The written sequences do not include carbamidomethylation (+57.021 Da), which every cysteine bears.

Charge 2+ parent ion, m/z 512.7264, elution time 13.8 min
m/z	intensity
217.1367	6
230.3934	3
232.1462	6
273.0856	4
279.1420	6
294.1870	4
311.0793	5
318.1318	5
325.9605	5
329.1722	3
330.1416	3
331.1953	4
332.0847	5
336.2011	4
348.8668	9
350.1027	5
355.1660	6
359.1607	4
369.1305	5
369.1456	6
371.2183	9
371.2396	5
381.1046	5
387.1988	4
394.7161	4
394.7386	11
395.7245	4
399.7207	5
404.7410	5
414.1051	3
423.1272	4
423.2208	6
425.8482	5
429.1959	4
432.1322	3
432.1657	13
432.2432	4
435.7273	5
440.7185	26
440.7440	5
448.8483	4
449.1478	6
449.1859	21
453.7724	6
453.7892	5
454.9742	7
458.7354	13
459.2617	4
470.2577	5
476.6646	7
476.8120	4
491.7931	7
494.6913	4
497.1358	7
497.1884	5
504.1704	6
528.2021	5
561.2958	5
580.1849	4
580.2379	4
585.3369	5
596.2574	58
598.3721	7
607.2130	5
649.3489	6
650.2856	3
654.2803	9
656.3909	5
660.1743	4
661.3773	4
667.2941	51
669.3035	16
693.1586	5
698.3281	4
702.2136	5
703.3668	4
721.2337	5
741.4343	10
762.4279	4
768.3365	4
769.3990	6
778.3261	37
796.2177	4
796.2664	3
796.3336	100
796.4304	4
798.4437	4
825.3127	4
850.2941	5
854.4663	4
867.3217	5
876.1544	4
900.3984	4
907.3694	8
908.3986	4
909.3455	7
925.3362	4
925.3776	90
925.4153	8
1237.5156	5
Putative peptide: VEEAFNCR - 99%
PTMs: only the fixed ones | Elemental formula: C42H65N13O15S | Calculated monoisotopic mass: 1023.4444 Da | Mass error: -6.0 ppm | Explained intensity: 43% | Cleavages seen: 5 of 7 | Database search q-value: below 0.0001 | From protein: Thimet oligopeptidase (THOP1, Q1JPJ8) | Protein positions: 240-247 | Species: Bos taurus | Order taken from the database: N6-R8
Ions assigned:
429.1959: b4
432.1657: y3-NH3
449.1859: y3
596.2574: y4
667.2941: y5
778.3261: y6-H2O
796.3336: y6
907.3694: y7-H2O
925.3776: y7

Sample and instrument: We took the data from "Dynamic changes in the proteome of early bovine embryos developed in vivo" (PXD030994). Species: Bos taurus. Sample details: strain: Holstein (donor dams); material: pooled embryos; setting: developed in vivo; time: blastocyst. Proteins were cut into peptides with trypsin. These spectra were measured on timsTOF Pro.